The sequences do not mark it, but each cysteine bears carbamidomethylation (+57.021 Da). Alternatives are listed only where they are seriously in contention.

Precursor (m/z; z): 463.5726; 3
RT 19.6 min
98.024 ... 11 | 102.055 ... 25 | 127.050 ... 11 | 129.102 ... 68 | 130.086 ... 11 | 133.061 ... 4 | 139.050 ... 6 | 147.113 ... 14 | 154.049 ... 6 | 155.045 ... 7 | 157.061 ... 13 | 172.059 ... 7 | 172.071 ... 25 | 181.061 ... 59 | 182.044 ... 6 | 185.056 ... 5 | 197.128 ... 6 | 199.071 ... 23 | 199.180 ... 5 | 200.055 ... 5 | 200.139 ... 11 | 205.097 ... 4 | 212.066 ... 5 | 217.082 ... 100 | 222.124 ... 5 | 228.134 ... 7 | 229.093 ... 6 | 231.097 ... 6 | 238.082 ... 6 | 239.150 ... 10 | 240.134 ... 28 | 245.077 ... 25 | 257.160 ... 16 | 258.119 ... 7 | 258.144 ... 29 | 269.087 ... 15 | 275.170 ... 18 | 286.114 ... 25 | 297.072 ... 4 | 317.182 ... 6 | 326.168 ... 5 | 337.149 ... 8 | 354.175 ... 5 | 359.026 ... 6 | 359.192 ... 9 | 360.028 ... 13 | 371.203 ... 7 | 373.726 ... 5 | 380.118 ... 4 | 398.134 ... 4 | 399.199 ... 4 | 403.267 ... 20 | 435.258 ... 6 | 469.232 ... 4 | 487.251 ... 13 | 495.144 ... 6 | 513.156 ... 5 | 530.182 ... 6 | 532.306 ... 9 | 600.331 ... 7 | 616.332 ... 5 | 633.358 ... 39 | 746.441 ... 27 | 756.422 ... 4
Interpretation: DEGNNLLTEKQK (almost certain, 99%)
PTMs: none
Chemical formula: C57H97N17O23
Calculated mass: 1387.6943 Da
Mass error: +1.2 ppm
Bond coverage: 8 of 11
Protein match: SPARC (Sparc, P16975)
Location: 180-191
Observed mass: 1387.696 Da
Order taken from the database: D1-E2, G3-N5
Fragment assignments: y1 at 147.113 | y2 at 275.170 | y3 at 403.267 | y4 at 532.306 | y5 at 633.358 | y5(2+) at 317.182 | y6 at 746.441 | y6(2+) at 373.726 | b2 at 245.077 | b5 at 530.182 | y1-H2O at 129.102 | y1-NH3 at 130.086 | y2-H2O at 257.160 | y2-NH3 at 258.144 | y5-NH3 at 616.332 | b4-H2O at 398.134 | b5-NH3 at 513.156 | a2 at 217.082 | int(GNN) at 286.114 | int(TEK) at 359.192 | int(GNNL) at 399.199 | int(TEKQ) at 487.251 | Imm-E at 102.055

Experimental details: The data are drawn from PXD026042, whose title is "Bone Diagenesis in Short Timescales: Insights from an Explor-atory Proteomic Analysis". Derived from Rattus rattus. Proteolysis was carried out with trypsin. Spectra were acquired on Q Exactive HF.